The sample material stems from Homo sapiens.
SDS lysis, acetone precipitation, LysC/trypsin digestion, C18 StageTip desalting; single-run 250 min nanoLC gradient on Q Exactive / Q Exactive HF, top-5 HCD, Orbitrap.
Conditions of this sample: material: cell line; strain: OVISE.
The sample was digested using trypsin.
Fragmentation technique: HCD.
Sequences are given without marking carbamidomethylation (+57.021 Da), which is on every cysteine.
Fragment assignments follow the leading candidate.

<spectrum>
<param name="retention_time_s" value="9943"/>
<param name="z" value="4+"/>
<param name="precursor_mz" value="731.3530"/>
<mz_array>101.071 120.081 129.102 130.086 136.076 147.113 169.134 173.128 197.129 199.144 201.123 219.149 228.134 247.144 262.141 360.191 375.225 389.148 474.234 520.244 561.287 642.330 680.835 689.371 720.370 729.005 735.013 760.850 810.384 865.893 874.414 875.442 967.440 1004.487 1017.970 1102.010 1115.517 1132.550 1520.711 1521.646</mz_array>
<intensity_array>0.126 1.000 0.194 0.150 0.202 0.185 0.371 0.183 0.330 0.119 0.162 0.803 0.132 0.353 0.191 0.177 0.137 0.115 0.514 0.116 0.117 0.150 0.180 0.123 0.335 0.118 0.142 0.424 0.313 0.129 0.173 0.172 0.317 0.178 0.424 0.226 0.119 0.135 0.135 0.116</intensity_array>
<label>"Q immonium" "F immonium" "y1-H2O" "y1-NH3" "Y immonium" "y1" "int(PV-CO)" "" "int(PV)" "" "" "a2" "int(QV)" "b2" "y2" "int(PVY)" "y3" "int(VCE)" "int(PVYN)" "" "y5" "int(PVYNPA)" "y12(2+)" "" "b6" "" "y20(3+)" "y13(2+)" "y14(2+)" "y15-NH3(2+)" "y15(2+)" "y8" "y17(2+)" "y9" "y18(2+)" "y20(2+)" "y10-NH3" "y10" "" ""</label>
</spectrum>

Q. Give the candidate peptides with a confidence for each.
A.
- VFPVYNPATGEQVCEVQEADKADIDK [0.99]

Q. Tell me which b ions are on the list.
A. b2 and b6.

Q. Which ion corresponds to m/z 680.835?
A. The m/z 680.835 peak is y12(2+), meaning the last 12 residues (EVQEADKADIDK), charge 2+.

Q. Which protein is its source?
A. Retinal dehydrogenase 2 (ALDH1A2, O94788), residues 54 to 79.